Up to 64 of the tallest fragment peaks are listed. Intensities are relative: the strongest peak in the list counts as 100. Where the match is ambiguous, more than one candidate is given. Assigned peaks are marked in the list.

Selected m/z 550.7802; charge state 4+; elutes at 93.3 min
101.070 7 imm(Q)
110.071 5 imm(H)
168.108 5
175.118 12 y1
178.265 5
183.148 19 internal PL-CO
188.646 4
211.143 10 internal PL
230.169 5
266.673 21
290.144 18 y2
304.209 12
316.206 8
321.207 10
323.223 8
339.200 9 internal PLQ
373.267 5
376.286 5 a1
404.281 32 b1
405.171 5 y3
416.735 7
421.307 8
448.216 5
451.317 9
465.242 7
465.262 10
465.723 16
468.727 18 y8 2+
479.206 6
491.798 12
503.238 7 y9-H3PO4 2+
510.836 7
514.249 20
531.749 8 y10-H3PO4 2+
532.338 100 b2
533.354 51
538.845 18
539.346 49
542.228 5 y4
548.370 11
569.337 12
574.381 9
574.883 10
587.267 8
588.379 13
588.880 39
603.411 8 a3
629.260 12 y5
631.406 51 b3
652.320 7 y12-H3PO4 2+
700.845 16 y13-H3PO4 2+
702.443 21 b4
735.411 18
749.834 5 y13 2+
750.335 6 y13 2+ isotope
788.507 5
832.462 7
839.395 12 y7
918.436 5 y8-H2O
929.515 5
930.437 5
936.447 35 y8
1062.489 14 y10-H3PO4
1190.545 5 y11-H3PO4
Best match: [TMTpro]-VQVAPLQGS[Phospho]PPLSHDDR
Confidence: firm, 99%
Other candidates: none in contention
Theoretical neutral mass: 2199.1010 Da
Bonds covered: 11 of 16
Order not shown by the fragments: P5-S9, P11-L12

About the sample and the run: Sample details: fraction: 7. For digestion, trypsin was used. Precursor fragmentation: HCD.